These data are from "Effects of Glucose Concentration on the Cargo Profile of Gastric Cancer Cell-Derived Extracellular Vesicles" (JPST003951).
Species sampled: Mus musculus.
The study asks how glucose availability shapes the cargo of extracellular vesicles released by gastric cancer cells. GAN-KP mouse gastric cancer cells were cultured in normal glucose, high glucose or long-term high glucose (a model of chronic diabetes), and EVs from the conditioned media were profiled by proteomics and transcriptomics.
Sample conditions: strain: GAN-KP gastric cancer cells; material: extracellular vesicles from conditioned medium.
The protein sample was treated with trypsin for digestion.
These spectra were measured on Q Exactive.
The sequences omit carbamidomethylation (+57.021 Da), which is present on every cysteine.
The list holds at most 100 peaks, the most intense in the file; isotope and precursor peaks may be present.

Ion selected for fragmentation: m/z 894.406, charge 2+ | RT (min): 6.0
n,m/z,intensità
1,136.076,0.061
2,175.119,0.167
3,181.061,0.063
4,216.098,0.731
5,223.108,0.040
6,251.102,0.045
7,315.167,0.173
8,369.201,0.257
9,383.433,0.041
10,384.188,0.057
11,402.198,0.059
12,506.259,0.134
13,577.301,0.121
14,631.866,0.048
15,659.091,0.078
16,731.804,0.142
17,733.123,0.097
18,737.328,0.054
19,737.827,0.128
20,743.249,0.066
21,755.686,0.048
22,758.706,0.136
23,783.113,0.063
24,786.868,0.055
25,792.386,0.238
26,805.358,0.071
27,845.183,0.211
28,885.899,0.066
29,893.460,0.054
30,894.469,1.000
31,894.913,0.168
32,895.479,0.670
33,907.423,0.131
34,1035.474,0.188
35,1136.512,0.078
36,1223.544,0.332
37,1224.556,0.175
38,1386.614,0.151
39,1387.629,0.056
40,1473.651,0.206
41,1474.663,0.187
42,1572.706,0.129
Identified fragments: 175.119 y1+, 369.201 y3+, 506.259 y4+, 577.301 y5+, 792.386 y7+, 907.423 y8+, 1035.474 y9+, 1136.512 y10+, 1223.544 y11+, 1386.614 y12+, 1473.651 y13+, 737.328 y13++, 1572.706 y14+, 786.868 y14++, 216.098 b2+, 315.167 b3+, 402.198 b4+, 384.188 b4-H2O+, 885.899 precursor-NH3++, 223.108 SY-CO internal, 251.102 SY internal, 136.076 imm. Y, 1224.556 y11+ isotope, 1474.663 y13+ isotope
Suggested sequence: SQVSYSTQDNTAHGHR
Chance of being right: 99%
Mods: none
Formula: C72H110N26O28
Intensity explained: 55%
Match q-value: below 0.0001
Source protein: Integrin beta-4 (Itgb4, A2A863)
Location: 1024-1039
Organism: Mus musculus
Precursor neutral mass: 1786.797 Da
Residues whose order the peaks leave open: S1-Q2, N10-T11, G14-H15